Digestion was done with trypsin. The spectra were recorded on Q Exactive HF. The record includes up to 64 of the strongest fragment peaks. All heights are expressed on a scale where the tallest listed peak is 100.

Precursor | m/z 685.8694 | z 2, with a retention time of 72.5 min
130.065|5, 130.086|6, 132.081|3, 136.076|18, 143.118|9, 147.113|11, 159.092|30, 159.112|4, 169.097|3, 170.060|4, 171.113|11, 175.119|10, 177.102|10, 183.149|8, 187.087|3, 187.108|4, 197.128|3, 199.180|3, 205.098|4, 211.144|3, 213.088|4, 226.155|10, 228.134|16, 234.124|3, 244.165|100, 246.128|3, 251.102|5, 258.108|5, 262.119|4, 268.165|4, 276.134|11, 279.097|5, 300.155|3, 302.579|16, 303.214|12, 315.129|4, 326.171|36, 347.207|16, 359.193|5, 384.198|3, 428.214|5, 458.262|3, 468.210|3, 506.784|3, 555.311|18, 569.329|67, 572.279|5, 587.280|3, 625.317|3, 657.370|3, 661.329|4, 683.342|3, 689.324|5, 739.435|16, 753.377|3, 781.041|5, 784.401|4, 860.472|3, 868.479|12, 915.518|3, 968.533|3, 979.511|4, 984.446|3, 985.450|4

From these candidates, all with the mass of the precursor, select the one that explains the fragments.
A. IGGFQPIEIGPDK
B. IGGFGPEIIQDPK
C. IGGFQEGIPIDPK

Chosen: C (IGGFQEGIPIDPK).

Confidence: 0.99
Annotation: y1+ +K (147.113) | y2+ +P (244.165) | y3+ +D (359.193) | y5+ +PI (569.329) | y7+ +GI (739.435) | y8+ +E (868.479) | b2+ +IG (171.113) | b3+ +G (228.134) | b7+ (689.324) | y1-NH3+ (130.086) | y2-H2O+ (226.155) | y9-NH3+ (979.511) | b8-H2O+ (784.401) | a2+ (143.118) | a7+ (661.329) | internal GF-CO (177.102) | internal IP-CO (183.149) | internal GF (205.098) | internal IP (211.144) | internal DP (213.088) | internal QE (258.108) | internal GGF (262.119) | internal GIP (268.165) | internal FQ (276.134) | internal EGI (300.155) | internal QEG (315.129) | internal PID (326.171) | internal QEGI (428.214)